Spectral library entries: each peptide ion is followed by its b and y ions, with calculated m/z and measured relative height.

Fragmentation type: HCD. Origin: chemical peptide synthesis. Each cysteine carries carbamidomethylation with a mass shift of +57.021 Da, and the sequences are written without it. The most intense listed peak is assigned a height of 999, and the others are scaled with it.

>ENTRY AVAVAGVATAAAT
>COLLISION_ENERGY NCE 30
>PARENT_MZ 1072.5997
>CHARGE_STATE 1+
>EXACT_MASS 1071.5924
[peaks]
171.113 70 b2+
242.150 280 b3+
341.218 240 b4+
412.255 180 b5+
469.277 999 b6+
568.345 480 b7+
639.382 220 b8+
740.430 100 b9+
811.467 80 b10+
882.504 70 b11+

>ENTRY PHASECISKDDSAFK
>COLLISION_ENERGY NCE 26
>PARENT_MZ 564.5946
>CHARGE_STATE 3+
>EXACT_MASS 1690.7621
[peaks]
147.113 139 y1+
235.119 527 b2+
294.181 55 y2+
306.156 55 b3+
405.703 55 y7++
449.219 83 y8++
452.250 139 y4+
522.231 55 b5+
563.253 55 b10++
567.277 55 y5+
585.777 83 y10++
620.767 83 b11++
693.814 194 y12++
699.801 83 b13++
729.332 999 y13++
773.336 111 b14++
795.345 83 b7+
797.862 250 y14++
810.399 83 y7+
882.377 55 b8+
897.431 222 y8+

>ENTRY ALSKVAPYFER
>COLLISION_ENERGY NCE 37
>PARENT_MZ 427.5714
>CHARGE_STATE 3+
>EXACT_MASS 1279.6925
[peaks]
175.119 829 y1+
185.128 200 b2+
226.119 90 y3++
272.160 30 b3+
304.162 300 y2+
356.177 100 y5++
400.255 50 b4+
451.230 999 y3+
499.324 180 b5+
570.361 300 b6+
614.293 629 y4+
711.346 749 y5+
782.383 529 y6+
881.452 460 y7+
1009.547 20 y8+

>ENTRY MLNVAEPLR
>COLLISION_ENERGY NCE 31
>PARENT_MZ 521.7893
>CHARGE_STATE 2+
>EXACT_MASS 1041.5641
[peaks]
175.119 150 y1+
245.132 320 b2+
288.203 10 y2+
359.175 430 b3+
385.256 280 y3+
456.269 20 y8++
458.243 50 b4+
514.298 240 y4+
529.280 10 b5+
585.336 999 y5+
684.404 340 y6+
798.447 969 y7+
911.531 120 y8+

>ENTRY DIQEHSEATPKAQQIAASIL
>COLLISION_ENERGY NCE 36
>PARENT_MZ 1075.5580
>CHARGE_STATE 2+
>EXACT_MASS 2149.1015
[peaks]
229.118 223 b2+
245.186 96 y2+
357.177 330 b3+
486.219 234 b4+
618.796 32 b11++
623.278 680 b5+
654.315 159 b12++
710.310 468 b6+
718.344 149 b13++
782.374 128 b14++
838.916 64 b15++
839.353 500 b7+
874.434 64 b16++
909.953 42 b17++
910.390 797 b8+
953.469 42 b18++
1011.438 999 b9+
1108.491 53 b10+
1139.678 96 y11+
1236.585 53 b11+
1240.726 32 y12+
1307.623 53 b12+

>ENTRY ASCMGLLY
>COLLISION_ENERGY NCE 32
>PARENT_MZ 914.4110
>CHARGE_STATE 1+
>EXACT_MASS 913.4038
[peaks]
159.076 92 b2+
182.081 166 y1+
295.165 666 y2+
319.107 999 b3+
408.249 37 y3+
450.148 74 b4+
507.169 777 b5+
620.253 518 b6+
733.337 55 b7+

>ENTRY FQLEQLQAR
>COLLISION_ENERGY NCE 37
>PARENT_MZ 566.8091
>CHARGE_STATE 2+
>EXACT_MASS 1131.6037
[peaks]
175.119 140 y1+
246.156 100 y2+
276.134 470 b2+
374.215 120 y3+
389.218 40 b3+
487.299 170 y4+
615.357 320 y5+
744.400 509 y6+
857.484 999 y7+
985.543 40 y8+

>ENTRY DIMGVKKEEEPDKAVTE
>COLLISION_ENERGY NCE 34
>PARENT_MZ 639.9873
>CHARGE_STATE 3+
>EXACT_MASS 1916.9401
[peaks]
148.060 869 y1+
229.118 819 b2+
249.108 999 y2+
348.177 30 y3+
360.159 60 b3+
380.198 210 y7++
417.180 210 b4+
515.766 30 b9++
516.249 80 b5+
547.309 130 y5+
580.287 90 b10++
628.813 70 b11++
637.809 40 y11++
662.336 70 y6+
686.327 80 b12++
701.857 130 y12++
751.391 70 y13++
759.388 400 y7+
779.902 250 y14++
785.893 200 b14++
835.427 150 b15++
845.422 350 y15++
888.431 40 y8+
901.481 50 b8+
1030.524 40 b9+
1146.516 60 y10+
1274.611 70 y11+

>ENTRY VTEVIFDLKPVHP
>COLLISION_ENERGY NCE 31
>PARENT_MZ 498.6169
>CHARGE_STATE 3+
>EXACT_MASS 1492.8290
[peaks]
116.071 699 y1+
201.123 999 b2+
253.130 270 y2+
330.166 679 b3+
449.251 719 y4+
476.766 340 y8++
533.308 450 y9++
577.346 170 y5+
647.364 190 y11++
690.430 330 y6+
805.457 360 y7+
952.525 539 y8+

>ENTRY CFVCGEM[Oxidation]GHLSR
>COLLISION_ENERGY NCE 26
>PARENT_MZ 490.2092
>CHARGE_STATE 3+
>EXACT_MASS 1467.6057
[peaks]
175.119 40 y1+
256.651 10 y4++
262.151 110 y2+
308.106 340 b2+
358.679 60 y6++
375.235 110 y3+
407.175 140 b3+
423.200 20 y7++
451.711 270 y8++
512.294 40 y4+
531.726 999 y9++
567.205 20 b4+
569.315 110 y5+
581.261 879 y10++
654.795 120 y11++
716.351 70 y6+
902.415 180 y8+
1062.446 30 y9+

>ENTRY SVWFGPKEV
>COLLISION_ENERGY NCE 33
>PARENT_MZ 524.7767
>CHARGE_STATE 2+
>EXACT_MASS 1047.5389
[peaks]
118.086 260 y1+
187.108 360 b2+
373.187 170 b3+
375.224 130 y3+
472.277 460 y4+
529.298 999 y5+
676.366 779 y6+
862.446 919 y7+
931.467 90 b8+

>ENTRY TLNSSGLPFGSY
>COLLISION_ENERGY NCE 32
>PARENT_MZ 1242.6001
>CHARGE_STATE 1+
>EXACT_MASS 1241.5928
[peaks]
182.081 60 y1+
215.139 70 b2+
269.113 70 y2+
326.135 60 y3+
329.182 50 b3+
416.214 30 b4+
473.203 110 y4+
560.267 60 b6+
570.256 999 y5+
673.352 40 b7+
683.340 50 y6+

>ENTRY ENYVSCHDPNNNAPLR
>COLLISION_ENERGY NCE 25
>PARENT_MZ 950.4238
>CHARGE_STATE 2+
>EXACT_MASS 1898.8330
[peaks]
697.815 250 y12++
895.474 999 y8+
1005.373 749 b8+
1010.501 250 y9+

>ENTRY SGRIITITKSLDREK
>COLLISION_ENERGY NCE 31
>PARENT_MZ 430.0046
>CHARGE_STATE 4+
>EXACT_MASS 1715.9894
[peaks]
145.061 20 b2+
147.113 210 y1+
207.627 40 b4++
216.632 60 y3++
264.169 50 b5++
276.155 10 y2+
301.162 340 b3+
314.692 170 b6++
326.186 100 y8+++
330.687 20 y5++
363.880 60 y9+++
371.235 20 b7++
374.203 190 y6++
397.563 90 y10+++
414.246 619 b4+
421.758 50 b8++
429.254 40 b12+++
432.257 160 y3+
438.251 350 y7++
488.775 999 y8++
524.302 50 b14+++
524.986 30 y13+++
527.330 360 b5+
529.322 30 b10++
543.993 170 y14+++
545.317 430 y9++
547.283 130 y4+
595.841 649 y10++
628.378 420 b6+
652.383 40 y11++
660.367 160 y5+
741.462 70 b7+
747.400 689 y6+
842.509 20 b8+
875.495 100 y7+
976.542 130 y8+